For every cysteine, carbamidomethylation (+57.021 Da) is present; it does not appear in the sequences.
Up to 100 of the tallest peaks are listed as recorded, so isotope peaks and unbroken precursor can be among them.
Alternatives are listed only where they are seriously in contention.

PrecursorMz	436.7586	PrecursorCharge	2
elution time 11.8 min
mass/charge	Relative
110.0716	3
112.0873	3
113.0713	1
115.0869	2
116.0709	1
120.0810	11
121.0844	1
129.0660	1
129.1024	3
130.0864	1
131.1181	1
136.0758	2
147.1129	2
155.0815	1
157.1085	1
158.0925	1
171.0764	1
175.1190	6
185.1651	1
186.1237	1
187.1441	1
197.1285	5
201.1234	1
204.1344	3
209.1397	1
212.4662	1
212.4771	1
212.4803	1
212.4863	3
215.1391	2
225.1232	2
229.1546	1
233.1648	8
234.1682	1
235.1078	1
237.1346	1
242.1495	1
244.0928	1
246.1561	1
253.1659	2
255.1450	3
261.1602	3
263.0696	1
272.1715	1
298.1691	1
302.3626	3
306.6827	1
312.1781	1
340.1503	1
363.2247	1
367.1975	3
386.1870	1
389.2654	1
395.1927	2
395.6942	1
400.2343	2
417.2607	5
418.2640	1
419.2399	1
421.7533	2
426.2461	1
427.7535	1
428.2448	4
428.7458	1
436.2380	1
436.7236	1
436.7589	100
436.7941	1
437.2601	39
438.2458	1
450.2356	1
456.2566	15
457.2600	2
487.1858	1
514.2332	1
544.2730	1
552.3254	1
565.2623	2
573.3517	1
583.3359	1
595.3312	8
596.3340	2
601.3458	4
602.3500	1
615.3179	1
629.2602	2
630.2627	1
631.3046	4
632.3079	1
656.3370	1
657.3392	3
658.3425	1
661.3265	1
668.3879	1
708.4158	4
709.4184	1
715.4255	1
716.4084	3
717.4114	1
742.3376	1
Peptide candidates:
1) FLRPSPR 98%
Mods: none
Formula: C40H65N13O9
Theoretical neutral mass: 871.5028 Da
Precursor mass error: -0.2 ppm
Intensity explained: 73%
Order not shown by the fragments: P4-S5
Labelled peaks:
| m/z | ion |
|---|---|
| 112.0873 | Imm-R-NH3 |
| 120.0810 | Imm-F |
| 121.0844 | Imm-F iso1 |
| 157.1085 | y1-H2O |
| 158.0925 | y1-NH3 |
| 175.1190 | y1 |
| 233.1648 | a2 |
| 234.1682 | a2 iso1 |
| 255.1450 | y2-NH3 |
| 261.1602 | b2 |
| 272.1715 | y2 |
| 298.1691 | y5-NH3^2+ |
| 306.6827 | y5^2+ |
| 363.2247 | y6^2+ |
| 389.2654 | a3 |
| 400.2343 | b3-NH3 |
| 417.2607 | b3 |
| 418.2640 | b3 iso1 |
| 427.7535 | prec-H2O^2+ |
| 428.2448 | prec-NH3^2+ |
| 428.7458 | prec-NH3^2+ iso1 |
| 436.7589 | prec^2+ |
| 437.2601 | prec^2+ iso1 |
| 438.2458 | y4-H2O |
| 456.2566 | y4 |
| 457.2600 | y4 iso1 |
| 573.3517 | a5 |
| 583.3359 | b5-H2O |
| 595.3312 | y5-NH3 |
| 596.3340 | y5-NH3 iso1 |
| 601.3458 | b5 |
| 602.3500 | b5 iso1 |
| 708.4158 | y6-NH3 |
| 709.4184 | y6-NH3 iso1 |

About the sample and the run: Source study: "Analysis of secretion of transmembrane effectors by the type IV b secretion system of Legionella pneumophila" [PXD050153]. Derived from Legionella pneumophila. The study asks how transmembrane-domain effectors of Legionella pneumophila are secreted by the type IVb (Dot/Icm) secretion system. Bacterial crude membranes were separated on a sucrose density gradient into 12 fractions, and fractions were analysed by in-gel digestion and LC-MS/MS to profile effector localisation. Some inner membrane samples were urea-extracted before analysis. Proteolysis was carried out with trypsin. The mass spectrometer used was Q Exactive, with HCD as the fragmentation method.